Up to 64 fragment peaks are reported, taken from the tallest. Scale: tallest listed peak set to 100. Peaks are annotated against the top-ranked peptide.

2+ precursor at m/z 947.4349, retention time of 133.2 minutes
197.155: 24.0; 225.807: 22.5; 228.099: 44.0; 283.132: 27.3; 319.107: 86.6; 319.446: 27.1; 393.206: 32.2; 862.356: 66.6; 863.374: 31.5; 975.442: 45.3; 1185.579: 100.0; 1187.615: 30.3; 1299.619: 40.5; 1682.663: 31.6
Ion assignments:
mz,ion
862.356,y6
975.442,y7 +I
1185.579,y9 +PI
1299.619,y10 +N
319.107,b3 +SAC[Carbamidomethyl]
Proposed peptide: SAC[Carbamidomethyl]IYNPIIYC[Carbamidomethyl]FMNK
Match confidence: strong
Theoretical neutral mass: 1892.8623 Da
Precursor neutral mass: 1892.855 Da
Order not fixed by the main ion series: S1-C3, I4-Y5, P7-I8, Y10-K15

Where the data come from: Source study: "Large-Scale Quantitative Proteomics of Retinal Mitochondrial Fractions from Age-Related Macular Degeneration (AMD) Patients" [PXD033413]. The sample was sourced from Homo sapiens. Experimental condition: material: retinal pigment epithelium, organelle-enriched fraction; clinical group: early AMD (Minnesota Grading System stage 2). Peptides were generated by digestion with trypsin. Recorded on Orbitrap Fusion Lumos.